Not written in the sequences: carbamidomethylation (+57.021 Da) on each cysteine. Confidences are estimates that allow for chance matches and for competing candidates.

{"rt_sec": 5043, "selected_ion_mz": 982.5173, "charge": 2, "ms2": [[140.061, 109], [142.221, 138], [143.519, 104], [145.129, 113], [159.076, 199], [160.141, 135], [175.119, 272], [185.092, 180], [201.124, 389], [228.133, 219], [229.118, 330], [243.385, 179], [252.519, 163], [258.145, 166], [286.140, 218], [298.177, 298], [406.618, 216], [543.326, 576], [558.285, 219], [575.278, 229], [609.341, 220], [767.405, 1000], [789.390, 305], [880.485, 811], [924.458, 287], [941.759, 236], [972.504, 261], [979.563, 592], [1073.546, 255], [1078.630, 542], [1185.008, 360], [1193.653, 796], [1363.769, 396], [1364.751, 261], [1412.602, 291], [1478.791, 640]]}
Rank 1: VETGVDGLDVVIGTSSFLR
Match confidence: 99%
Alternatives: nothing close
Formula: C86H142N22O30; Monoisotopic mass: 1963.0262 Da; Error: -3.1 ppm; Explained intensity: 59%; Bond coverage: 10 of 18; Termini: one end was not made by the enzyme; Residues the ladder does not order: V1-E2, T3-V5, G7-L8, G13-T14, S15-L18
Peak assignments: y1 175.119, y5 609.341, y7 767.405, y8 880.485, y9 979.563, y10 1078.630, y11 1193.653, y13 1363.769, y14 1478.791, b2 229.118, y18-NH3 2+ 924.458, a2 201.124, int TG 159.076, int TGV 258.145, int DGL 286.140

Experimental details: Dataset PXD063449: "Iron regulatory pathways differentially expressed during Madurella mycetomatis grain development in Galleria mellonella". Species of origin: Madurella mycetomatis. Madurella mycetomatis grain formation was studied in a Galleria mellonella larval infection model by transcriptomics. Mycelia grown 7 days in iron-deplete medium, ground in liquid nitrogen, SDS lysis, FASP tryptic digest; 250 ng peptides on Dionex RSLCnano with Q Exactive, 2 h 13 min gradient, Top15 DDA; Proteome Discoverer search. Experimental condition: strain: MM55; material: mycelia; treatment: iron limitation; time: 7 days; medium: iron-deplete yeast nitrogen base with glucose and glutamine, pH 6.5; extract: SDS lysate, FASP tryptic digest. The digesting enzyme was trypsin. The instrument was Q Exactive, and the fragmentation method was HCD.